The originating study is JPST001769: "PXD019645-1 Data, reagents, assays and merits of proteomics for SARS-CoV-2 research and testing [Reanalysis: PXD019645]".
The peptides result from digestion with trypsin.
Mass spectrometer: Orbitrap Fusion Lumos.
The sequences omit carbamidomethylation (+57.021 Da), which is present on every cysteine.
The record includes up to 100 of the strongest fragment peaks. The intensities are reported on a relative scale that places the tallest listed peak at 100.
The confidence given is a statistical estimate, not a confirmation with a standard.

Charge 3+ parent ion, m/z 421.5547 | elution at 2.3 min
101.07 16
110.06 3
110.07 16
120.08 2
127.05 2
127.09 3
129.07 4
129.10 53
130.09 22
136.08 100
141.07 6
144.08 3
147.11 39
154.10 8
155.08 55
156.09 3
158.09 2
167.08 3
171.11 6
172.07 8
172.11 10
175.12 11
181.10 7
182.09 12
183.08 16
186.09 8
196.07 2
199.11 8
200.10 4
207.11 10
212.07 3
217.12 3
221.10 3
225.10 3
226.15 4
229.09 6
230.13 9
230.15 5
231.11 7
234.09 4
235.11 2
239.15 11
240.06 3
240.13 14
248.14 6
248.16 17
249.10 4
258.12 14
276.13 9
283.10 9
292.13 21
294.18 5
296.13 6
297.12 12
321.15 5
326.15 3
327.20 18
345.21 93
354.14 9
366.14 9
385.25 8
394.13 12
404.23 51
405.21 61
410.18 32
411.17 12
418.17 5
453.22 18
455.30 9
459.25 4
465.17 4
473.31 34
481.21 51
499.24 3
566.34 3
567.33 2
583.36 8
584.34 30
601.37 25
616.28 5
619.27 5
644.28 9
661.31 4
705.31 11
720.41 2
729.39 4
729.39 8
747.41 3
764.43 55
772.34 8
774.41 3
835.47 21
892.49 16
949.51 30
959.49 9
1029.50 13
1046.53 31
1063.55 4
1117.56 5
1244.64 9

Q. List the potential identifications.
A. QANGGAYQKPTK
Probability: 99%

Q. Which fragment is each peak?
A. 101.07 a1 | 129.07 internal GA | 129.10 y1-H2O | 130.09 y1-NH3 | 136.08 imm Y | 144.08 internal NG-CO | 147.11 y1 | 158.09 internal AN-CO | 171.11 internal PT-CO | 172.07 internal NG | 172.11 a2 | 181.10 internal PT-H2O | 182.09 b2-H2O | 183.08 b2-NH3 | 186.09 internal AN | 199.11 internal PT | 200.10 b2 | 207.11 internal AY-CO | 226.15 internal KP | 229.09 internal NGG | 230.15 y2-H2O | 235.11 internal AY | 248.16 y2 | 292.13 internal YQ | 296.13 b3-H2O | 297.12 b3-NH3 | 327.20 y3-H2O | 345.21 y3 | 354.14 b4-NH3 | 410.18 b5-H2O | 411.17 b5-NH3 | 455.30 y4-H2O | 473.31 y4 | 481.21 b6-H2O | 583.36 y5-H2O | 584.34 y5-NH3 | 601.37 y5 | 644.28 b7-H2O | 747.41 y6-NH3 | 764.43 y6 | 772.34 b8-H2O | 835.47 y7 | 892.49 y8 | 949.51 y9 | 1046.53 y10-NH3 | 1063.55 y10 | 1117.56 y11-NH3

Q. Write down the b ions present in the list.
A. b2.

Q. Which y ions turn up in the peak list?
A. y1, y2, y3, y4, y5, y6, y7, y8, y9 and y10.